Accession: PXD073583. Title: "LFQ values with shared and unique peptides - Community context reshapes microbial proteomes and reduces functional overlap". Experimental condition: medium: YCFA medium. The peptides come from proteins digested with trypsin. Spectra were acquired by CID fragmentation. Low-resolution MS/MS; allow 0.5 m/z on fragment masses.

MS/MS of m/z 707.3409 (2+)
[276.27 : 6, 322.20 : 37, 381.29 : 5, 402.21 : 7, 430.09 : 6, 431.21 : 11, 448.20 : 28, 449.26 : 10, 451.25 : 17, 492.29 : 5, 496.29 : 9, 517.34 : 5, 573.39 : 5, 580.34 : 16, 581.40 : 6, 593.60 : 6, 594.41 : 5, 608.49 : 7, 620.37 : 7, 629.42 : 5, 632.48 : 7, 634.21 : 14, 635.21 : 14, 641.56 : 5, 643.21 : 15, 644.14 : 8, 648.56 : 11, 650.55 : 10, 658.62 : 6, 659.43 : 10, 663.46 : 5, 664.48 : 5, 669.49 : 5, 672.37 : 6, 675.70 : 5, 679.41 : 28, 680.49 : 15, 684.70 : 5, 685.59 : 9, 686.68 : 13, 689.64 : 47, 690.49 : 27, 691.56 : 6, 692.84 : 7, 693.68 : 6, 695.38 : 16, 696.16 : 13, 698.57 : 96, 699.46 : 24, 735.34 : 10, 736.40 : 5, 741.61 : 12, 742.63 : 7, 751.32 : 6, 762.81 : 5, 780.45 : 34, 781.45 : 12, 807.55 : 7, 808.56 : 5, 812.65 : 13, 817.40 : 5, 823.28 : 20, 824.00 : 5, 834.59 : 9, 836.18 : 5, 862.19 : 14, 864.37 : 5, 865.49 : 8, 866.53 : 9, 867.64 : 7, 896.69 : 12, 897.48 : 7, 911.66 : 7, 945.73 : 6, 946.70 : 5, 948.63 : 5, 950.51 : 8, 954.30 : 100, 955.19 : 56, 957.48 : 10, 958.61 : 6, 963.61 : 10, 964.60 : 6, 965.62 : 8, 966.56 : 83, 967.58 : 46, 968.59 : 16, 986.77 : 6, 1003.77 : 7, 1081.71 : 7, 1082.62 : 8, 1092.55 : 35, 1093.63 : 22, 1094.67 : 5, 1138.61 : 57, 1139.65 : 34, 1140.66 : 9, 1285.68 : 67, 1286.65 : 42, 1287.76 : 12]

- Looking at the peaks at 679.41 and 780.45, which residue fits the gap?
  The spacing comes out at 101.04. That corresponds to threonine (T), residue mass 101.05.

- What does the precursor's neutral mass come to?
  Using (m/z − 1.00728) × 2, the mass is 1412.667 Da.

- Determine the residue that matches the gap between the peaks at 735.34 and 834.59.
  The gap equals 99.25 and corresponds to valine (V), which has a residue mass of 99.07.

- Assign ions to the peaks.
  322.20	y2
451.25	y3
580.34	y4
679.41	y5
780.45	y6
966.56	y7
1138.61	y9
1285.68	y10
276.27	b2
448.20	b4
735.34	b6
834.59	b7
963.61	b8
1092.55	b9
431.21	b4-NH3
817.40	b7-NH3
698.57	precursor-H2O^2
449.26	b4 13C
581.40	y4 13C
680.49	y5 13C
736.40	b6 13C
781.45	y6 13C
964.60	b8 13C
967.58	y7 13C
1093.63	b9 13C
1139.65	y9 13C
1286.65	y10 13C

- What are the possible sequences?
  - KFGDWTVEEFR (almost certain)